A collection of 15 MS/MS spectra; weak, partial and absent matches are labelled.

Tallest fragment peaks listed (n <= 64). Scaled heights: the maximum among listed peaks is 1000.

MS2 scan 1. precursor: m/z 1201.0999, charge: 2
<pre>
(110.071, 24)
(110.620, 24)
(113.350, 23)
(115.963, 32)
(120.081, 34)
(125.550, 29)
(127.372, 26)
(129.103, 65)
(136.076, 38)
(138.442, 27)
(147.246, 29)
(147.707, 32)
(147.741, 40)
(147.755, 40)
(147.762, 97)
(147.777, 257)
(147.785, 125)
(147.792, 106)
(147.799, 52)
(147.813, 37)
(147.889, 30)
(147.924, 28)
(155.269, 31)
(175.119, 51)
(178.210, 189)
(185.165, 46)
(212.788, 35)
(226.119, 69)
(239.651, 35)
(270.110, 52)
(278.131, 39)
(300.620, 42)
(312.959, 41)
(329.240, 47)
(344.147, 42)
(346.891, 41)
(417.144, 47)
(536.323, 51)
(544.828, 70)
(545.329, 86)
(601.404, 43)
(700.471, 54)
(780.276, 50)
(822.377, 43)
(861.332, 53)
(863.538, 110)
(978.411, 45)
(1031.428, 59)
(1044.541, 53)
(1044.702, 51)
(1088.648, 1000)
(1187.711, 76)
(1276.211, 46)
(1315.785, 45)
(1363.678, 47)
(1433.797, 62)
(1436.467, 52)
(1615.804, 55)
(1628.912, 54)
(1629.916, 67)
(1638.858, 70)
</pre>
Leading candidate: no peptide assigned
Measured neutral mass: 2400.185 Da

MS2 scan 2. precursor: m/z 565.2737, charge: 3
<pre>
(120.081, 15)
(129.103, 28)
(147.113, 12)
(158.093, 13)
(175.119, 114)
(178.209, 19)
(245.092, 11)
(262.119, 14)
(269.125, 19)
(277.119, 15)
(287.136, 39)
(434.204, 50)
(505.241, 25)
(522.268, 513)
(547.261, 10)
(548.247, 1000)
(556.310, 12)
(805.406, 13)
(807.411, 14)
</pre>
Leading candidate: no reliable match
Measured neutral mass: 1692.799 Da

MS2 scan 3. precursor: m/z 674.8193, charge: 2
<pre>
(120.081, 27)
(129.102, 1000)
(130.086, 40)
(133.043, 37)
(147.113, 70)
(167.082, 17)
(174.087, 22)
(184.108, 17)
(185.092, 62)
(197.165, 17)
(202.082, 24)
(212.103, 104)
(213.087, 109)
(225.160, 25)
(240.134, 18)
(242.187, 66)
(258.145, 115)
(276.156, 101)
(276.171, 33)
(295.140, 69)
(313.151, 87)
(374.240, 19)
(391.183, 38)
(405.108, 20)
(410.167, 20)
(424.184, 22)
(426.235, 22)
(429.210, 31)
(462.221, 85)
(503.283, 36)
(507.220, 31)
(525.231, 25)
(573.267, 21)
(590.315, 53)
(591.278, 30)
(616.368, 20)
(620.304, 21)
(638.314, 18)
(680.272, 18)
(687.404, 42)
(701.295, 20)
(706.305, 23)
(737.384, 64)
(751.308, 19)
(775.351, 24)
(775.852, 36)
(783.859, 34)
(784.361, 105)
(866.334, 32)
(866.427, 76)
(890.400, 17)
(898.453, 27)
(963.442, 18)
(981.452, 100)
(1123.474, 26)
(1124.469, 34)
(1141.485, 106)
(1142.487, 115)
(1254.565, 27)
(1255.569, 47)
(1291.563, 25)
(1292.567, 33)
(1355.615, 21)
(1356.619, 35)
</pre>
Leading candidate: not identified
Measured neutral mass: 1347.624 Da

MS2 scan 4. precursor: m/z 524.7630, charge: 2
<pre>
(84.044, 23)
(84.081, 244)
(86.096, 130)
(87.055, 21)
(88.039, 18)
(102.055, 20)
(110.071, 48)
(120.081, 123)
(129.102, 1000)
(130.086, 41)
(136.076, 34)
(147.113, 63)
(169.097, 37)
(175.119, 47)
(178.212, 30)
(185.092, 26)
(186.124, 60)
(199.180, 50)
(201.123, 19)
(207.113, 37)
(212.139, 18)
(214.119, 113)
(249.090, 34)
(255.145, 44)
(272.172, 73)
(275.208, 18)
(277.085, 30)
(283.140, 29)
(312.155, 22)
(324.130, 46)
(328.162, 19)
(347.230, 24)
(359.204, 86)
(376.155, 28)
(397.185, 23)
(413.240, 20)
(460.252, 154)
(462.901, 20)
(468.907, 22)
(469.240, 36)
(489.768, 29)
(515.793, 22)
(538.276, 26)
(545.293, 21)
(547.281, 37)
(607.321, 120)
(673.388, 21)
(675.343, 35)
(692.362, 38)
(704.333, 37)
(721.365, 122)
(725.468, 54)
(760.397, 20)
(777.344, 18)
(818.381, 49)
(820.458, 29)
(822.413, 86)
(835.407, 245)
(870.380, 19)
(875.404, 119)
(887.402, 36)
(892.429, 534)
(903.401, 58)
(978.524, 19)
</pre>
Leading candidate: none found
Measured neutral mass: 1047.511 Da

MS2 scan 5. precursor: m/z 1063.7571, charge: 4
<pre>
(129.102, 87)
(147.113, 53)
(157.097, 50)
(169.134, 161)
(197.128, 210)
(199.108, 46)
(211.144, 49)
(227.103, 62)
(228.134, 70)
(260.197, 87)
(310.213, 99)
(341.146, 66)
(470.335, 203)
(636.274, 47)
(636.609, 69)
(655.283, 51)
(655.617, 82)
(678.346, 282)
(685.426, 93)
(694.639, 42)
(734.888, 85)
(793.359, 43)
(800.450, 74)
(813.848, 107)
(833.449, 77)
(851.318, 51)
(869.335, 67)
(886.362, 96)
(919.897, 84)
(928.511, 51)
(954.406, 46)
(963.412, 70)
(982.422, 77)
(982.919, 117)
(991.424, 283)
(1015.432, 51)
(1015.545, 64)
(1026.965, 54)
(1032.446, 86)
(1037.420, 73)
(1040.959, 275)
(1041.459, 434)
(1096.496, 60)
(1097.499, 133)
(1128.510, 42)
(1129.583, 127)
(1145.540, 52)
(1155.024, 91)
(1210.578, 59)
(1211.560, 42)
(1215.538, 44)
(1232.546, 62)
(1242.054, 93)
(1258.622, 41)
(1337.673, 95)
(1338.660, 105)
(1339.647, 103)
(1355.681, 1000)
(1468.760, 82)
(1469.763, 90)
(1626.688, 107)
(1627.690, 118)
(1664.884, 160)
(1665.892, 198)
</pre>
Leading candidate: unidentified
Measured neutral mass: 4250.999 Da

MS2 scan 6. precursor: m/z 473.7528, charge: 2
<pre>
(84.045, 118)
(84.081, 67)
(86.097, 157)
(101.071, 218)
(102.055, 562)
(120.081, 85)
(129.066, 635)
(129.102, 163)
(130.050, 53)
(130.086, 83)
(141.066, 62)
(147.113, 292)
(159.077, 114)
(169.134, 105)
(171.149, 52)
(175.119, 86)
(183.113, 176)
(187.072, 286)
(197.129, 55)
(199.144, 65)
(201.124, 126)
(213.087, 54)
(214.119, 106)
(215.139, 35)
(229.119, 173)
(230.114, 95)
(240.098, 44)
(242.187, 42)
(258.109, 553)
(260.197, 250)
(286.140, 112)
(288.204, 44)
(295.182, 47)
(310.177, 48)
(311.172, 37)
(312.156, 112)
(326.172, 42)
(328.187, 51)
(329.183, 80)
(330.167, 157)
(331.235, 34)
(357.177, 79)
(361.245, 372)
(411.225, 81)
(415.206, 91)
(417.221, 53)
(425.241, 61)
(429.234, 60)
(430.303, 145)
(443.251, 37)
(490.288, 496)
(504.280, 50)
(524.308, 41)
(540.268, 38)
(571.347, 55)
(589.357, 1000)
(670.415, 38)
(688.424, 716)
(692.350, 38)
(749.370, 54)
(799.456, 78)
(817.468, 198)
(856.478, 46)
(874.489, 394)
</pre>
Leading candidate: (ac)-SVIN(deam)EITK (0.80); or (ac)-SVIN(deam)ETIK (0.10)
These differ by one swap of neighbours.
Measured neutral mass: 945.491 Da
Fragment assignments, taking the likeliest candidate: 147.113 -> y1, 361.245 -> y3, 490.288 -> y4, 817.468 -> y7, 130.050 -> b1, 229.119 -> b2, 129.102 -> y1-H2O, 130.086 -> y1-NH3, 799.456 -> y7-H2O, 102.055 -> a1, 201.124 -> a2, 328.187 -> int. VIN(deam), 84.045 -> Imm-E-H2O, 84.081 -> Imm-K-NH3, 86.097 -> Imm-L/I

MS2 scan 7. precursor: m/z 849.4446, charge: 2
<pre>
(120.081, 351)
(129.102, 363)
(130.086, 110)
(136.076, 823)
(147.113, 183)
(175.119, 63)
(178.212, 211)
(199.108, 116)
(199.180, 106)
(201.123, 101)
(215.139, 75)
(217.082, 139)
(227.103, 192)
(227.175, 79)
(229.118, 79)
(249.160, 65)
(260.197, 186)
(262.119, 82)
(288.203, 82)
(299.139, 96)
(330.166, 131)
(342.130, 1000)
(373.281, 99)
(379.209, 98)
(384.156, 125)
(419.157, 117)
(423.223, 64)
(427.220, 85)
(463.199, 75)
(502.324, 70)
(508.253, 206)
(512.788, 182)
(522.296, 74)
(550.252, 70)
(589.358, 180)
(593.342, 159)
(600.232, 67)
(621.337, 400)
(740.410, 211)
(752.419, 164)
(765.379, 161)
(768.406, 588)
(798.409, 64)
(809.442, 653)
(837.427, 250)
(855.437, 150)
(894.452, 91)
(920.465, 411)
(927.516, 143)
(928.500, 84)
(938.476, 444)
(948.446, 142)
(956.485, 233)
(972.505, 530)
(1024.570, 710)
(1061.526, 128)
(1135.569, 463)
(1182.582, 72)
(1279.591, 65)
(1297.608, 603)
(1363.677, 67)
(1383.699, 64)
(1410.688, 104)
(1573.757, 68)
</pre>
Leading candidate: no peptide assigned
Measured neutral mass: 1696.875 Da

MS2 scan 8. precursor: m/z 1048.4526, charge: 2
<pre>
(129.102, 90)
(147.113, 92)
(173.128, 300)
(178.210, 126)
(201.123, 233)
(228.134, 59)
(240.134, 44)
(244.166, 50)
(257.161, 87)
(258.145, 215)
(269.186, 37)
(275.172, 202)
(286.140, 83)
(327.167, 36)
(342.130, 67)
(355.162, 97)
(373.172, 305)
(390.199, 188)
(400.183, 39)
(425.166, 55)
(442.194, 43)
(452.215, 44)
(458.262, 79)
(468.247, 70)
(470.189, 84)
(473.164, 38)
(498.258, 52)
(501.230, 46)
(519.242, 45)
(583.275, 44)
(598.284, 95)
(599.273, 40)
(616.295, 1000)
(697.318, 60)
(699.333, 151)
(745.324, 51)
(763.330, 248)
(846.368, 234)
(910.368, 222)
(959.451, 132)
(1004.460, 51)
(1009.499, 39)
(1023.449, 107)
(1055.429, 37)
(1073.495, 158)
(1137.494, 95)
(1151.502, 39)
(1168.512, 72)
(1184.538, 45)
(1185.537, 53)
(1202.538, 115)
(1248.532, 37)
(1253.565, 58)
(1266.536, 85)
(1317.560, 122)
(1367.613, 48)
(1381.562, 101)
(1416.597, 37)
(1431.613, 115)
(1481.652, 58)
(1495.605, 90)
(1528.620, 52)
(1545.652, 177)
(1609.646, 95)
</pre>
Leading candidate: SLGDLNNDENLM(ox)M(ox)PEDQK isolated at M+1 (0.99)
Molecular formula: C83H135N23O36S2
Calculated mass: 2093.8882 Da
Measured neutral mass: 2094.891 Da (M+1 peak)
Residues whose order the peaks leave open: S1-L2
Fragment assignments: 147.113 -> y1, 275.172 -> y2, 390.199 -> y3, 519.242 -> y4, 616.295 -> y5, 763.330 -> y6, 910.368 -> y7, 1023.449 -> y8, 1137.494 -> y9, 1266.536 -> y10, 1381.562 -> y11, 1495.605 -> y12, 1609.646 -> y13, 201.123 -> b2, 258.145 -> b3, 373.172 -> b4, 1185.537 -> b11, 129.102 -> y1-H2O, 257.161 -> y2-H2O, 501.230 -> y4-H2O, 598.284 -> y5-H2O, 599.273 -> y5-NH3, 699.333 -> y6-CH4SO, 745.324 -> y6-H2O, 846.368 -> y7-CH4SO, 959.451 -> y8-CH4SO, 1073.495 -> y9-CH4SO, 1202.538 -> y10-CH4SO, 1248.532 -> y10-H2O, 1317.560 -> y11-CH4SO, 1431.613 -> y12-CH4SO, 1545.652 -> y13-CH4SO, 240.134 -> b3-H2O, 355.162 -> b4-H2O, 468.247 -> b5-H2O, 583.275 -> b6-NH3, 697.318 -> b7-NH3, 1055.429 -> b10-NH3, 1168.512 -> b11-NH3, 173.128 -> a2, 228.134 -> int. LN, 286.140 -> int. LGD, 342.130 -> int. PED, 400.183 -> int. GDLN, 470.189 -> int. PEDQ, 473.164 -> int. NNDE

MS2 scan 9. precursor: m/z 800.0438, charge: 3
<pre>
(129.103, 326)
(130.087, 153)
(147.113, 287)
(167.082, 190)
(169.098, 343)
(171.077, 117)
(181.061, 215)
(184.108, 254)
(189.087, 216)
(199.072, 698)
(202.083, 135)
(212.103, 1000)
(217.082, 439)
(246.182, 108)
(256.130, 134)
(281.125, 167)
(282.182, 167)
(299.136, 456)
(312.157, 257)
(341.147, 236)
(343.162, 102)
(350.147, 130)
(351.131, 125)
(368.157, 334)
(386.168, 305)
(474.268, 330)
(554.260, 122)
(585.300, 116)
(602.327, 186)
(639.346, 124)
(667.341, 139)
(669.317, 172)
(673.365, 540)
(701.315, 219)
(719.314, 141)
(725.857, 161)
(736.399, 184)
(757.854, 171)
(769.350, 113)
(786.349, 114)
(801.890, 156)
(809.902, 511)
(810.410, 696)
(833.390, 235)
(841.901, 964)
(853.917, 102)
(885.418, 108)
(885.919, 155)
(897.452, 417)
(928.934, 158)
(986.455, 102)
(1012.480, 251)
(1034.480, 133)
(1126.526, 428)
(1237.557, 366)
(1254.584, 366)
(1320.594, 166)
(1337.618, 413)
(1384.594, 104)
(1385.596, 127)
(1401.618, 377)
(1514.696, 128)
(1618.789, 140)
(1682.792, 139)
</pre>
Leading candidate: ESLPNSSPAIM(ox)QNDSHAQNNVK isolated at M+1 (0.99)
Molecular formula: C97H157N31O38S
Calculated mass: 2396.1027 Da
Measured neutral mass: 2397.110 Da (M+1 peak)
Residues whose order the peaks leave open: E1-S2, P4-N5, P8-A9, S15-H16
Fragment assignments: 147.113 -> y1, 246.182 -> y2, 474.268 -> y4, 602.327 -> y5, 673.365 -> y6, 897.452 -> y8, 1012.480 -> y9, 1126.526 -> y10, 1254.584 -> y11, 1401.618 -> y12, 701.315 -> y12^2+, 1514.696 -> y13, 757.854 -> y13^2+, 1682.792 -> y15, 841.901 -> y15^2+, 885.418 -> y16^2+, 928.934 -> y17^2+, 1034.480 -> y19^2+, 217.082 -> b2, 129.103 -> y1-H2O, 130.087 -> y1-NH3, 585.300 -> y5-NH3, 1237.557 -> y11-NH3, 1337.618 -> y12-CH4SO, 1384.594 -> y12-NH3, 669.317 -> y12-CH4SO^2+, 725.857 -> y13-CH4SO^2+, 1618.789 -> y15-CH4SO, 809.902 -> y15-CH4SO^2+, 833.390 -> y15-NH3^2+, 199.072 -> b2-H2O, 312.157 -> b3-H2O, 189.087 -> a2, 169.098 -> int. PA, 184.108 -> int. PN-CO, 202.083 -> int. NS, 212.103 -> int. PN, 256.130 -> int. SPA, 281.125 -> int. PNS-H2O, 282.182 -> int. PAI, 299.136 -> int. PNS, 343.162 -> int. SSPA, 386.168 -> int. PNSS, 554.260 -> int. PNSSPA, 810.410 -> y15-CH4SO^2+ iso1, 885.919 -> y16^2+ iso1, 1385.596 -> y12-NH3 iso1

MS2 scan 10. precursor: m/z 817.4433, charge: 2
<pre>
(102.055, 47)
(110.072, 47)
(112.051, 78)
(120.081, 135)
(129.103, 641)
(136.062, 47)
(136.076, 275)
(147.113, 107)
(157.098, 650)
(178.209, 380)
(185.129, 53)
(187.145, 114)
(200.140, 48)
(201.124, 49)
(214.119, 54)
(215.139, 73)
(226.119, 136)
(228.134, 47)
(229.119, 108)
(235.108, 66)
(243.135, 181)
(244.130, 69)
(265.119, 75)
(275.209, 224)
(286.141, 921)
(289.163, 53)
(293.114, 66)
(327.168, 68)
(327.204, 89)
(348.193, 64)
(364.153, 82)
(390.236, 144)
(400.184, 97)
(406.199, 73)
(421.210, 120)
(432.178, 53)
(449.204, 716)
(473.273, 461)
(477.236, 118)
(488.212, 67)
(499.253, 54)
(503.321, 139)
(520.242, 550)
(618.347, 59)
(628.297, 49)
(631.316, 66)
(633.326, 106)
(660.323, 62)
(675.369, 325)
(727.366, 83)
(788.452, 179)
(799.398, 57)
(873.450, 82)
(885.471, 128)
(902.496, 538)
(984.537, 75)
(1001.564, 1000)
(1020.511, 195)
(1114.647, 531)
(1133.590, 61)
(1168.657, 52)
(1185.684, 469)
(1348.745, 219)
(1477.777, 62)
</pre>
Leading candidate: (ac)-LEYAIVNLGDIDKK isolated at M+1 (0.90)
Molecular formula: C74H121N17O24
Calculated mass: 1631.8770 Da
Measured neutral mass: 1632.872 Da (M+1 peak)
Residues whose order the peaks leave open: L1-E2
Fragment assignments: 147.113 -> y1, 275.209 -> y2, 390.236 -> y3, 503.321 -> y4, 618.347 -> y5, 675.369 -> y6, 788.452 -> y7, 902.496 -> y8, 1001.564 -> y9, 1114.647 -> y10, 1185.684 -> y11, 1348.745 -> y12, 129.103 -> y1-H2O, 885.471 -> y8-NH3, 984.537 -> y9-NH3, 1168.657 -> y11-NH3, 286.141 -> int. LGD, 327.204 -> int. IVN, 348.193 -> int. YAI, 364.153 -> int. EYA, 400.184 -> int. NLGD, 477.236 -> int. EYAI, 102.055 -> Imm-E, 136.076 -> Imm-Y

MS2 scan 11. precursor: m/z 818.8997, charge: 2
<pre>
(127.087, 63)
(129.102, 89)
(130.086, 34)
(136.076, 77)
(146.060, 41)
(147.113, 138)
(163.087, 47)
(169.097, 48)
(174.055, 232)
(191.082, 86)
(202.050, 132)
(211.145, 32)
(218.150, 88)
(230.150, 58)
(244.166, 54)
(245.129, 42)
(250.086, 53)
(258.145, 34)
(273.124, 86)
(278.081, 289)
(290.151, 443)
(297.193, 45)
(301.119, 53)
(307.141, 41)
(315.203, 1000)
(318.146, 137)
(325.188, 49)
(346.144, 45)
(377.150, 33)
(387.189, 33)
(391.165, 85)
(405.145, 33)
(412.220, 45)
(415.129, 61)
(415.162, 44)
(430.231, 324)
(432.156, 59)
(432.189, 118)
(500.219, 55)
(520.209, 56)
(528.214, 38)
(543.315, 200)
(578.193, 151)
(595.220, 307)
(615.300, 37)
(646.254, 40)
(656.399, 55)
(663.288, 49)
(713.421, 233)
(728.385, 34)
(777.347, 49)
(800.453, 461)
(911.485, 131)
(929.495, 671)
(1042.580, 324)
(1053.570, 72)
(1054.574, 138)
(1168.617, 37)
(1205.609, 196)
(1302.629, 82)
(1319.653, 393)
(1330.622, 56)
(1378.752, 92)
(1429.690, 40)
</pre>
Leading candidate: unidentified
Measured neutral mass: 1635.785 Da

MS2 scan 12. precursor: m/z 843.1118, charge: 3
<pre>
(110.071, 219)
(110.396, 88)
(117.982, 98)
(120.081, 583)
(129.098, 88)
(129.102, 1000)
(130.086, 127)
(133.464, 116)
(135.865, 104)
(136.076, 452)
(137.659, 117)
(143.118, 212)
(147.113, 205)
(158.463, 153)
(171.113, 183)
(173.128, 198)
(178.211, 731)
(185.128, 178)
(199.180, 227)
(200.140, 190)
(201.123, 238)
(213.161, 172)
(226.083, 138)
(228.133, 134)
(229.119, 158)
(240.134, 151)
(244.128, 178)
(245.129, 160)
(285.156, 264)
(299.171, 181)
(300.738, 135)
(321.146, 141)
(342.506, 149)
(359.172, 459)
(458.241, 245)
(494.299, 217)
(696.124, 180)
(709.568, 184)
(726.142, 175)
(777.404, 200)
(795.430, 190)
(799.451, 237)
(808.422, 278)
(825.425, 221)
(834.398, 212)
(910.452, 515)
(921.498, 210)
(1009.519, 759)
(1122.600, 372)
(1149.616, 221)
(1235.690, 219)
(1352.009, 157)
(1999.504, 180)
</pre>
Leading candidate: unidentified
Measured neutral mass: 2526.314 Da

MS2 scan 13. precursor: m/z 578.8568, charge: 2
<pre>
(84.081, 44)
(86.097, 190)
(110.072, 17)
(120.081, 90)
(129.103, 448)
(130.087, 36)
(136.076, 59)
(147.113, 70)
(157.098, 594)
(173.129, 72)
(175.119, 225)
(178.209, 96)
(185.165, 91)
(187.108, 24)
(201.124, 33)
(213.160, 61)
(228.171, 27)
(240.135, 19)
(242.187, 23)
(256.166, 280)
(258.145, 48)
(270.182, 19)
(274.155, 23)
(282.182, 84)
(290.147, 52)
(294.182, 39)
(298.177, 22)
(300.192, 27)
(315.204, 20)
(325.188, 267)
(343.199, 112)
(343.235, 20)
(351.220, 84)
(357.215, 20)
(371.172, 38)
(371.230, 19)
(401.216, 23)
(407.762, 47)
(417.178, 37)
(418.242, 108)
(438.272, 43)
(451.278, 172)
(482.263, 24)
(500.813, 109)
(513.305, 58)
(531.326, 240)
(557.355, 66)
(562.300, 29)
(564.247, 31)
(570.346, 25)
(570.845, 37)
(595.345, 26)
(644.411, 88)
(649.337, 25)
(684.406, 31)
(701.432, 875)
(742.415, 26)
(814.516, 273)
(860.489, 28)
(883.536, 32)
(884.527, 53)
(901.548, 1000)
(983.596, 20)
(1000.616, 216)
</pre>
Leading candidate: (ac)-LVSLGILKDR isolated at M+1 (0.90)
Molecular formula: C52H94N14O15
Calculated mass: 1154.7023 Da
Measured neutral mass: 1155.699 Da (M+1 peak)
Residues whose order the peaks leave open: none
Fragment assignments: 175.119 -> y1, 290.147 -> y2, 418.242 -> y3, 531.326 -> y4, 644.411 -> y5, 701.432 -> y6, 351.220 -> y6^2+, 814.516 -> y7, 407.762 -> y7^2+, 901.548 -> y8, 451.278 -> y8^2+, 1000.616 -> y9, 500.813 -> y9^2+, 401.216 -> y3-NH3, 684.406 -> y6-NH3, 883.536 -> y8-H2O, 884.527 -> y8-NH3, 983.596 -> y9-NH3, 173.129 -> int. SL-CO, 187.108 -> int. VS, 201.124 -> int. SL, 240.135 -> int. SLG-H2O, 242.187 -> int. LK, 258.145 -> int. SLG, 282.182 -> int. VSL-H2O, 300.192 -> int. VSL, 357.215 -> int. LKD, 371.230 -> int. SLGI, 84.081 -> Imm-K-NH3, 86.097 -> Imm-L/I

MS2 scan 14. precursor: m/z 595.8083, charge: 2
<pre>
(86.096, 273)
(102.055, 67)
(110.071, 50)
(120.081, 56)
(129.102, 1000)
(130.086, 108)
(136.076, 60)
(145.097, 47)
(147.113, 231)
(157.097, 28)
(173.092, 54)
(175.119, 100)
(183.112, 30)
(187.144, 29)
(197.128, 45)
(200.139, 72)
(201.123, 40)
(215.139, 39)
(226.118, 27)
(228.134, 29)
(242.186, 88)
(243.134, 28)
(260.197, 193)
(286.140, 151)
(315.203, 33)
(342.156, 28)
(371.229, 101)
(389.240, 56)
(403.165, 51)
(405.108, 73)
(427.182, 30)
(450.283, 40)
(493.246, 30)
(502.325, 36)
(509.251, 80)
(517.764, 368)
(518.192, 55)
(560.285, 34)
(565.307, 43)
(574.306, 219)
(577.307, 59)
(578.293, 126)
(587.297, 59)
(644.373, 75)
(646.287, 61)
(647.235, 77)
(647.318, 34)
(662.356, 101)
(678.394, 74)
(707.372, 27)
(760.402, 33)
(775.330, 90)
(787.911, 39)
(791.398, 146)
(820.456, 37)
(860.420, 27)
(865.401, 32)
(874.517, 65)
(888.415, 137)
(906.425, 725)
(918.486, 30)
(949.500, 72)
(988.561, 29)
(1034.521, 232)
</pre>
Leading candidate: (ac)-IKDEC(cam)IELK isolated at M+1 (0.90)
Molecular formula: C51H88N12O18S
Calculated mass: 1188.6060 Da
Measured neutral mass: 1189.602 Da (M+1 peak)
Residues whose order the peaks leave open: none
Fragment assignments: 147.113 -> y1, 260.197 -> y2, 389.240 -> y3, 502.325 -> y4, 662.356 -> y5, 791.398 -> y6, 906.425 -> y7, 1034.521 -> y8, 517.764 -> y8^2+, 129.102 -> y1-H2O, 130.086 -> y1-NH3, 242.186 -> y2-H2O, 888.415 -> y7-H2O, 509.251 -> y8-NH3^2+, 371.229 -> a3, 215.139 -> int. IE-CO, 243.134 -> int. IE, 403.165 -> int. EC(cam)I, 405.108 -> int. DEC(cam), 518.192 -> int. DEC(cam)I, 86.096 -> Imm-L/I, 102.055 -> Imm-E

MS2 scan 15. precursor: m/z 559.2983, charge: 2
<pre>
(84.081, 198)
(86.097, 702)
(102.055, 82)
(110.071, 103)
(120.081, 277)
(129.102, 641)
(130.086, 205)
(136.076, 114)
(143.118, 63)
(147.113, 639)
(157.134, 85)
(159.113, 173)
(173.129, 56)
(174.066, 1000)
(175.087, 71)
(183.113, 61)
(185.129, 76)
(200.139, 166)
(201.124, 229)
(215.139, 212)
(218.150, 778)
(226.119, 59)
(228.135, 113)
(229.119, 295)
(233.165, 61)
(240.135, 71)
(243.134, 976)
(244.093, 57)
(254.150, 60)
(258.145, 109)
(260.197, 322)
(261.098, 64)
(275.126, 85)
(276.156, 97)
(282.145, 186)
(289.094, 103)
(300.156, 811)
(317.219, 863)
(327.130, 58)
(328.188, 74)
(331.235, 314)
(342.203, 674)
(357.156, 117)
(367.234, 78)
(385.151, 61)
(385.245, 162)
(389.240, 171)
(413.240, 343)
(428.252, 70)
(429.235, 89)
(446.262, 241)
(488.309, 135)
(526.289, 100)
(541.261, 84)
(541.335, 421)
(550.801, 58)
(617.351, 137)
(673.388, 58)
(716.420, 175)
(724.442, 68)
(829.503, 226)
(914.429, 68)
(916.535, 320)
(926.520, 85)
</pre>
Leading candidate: none found
Measured neutral mass: 1116.582 Da

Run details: Sample organism: Borreliella burgdorferi.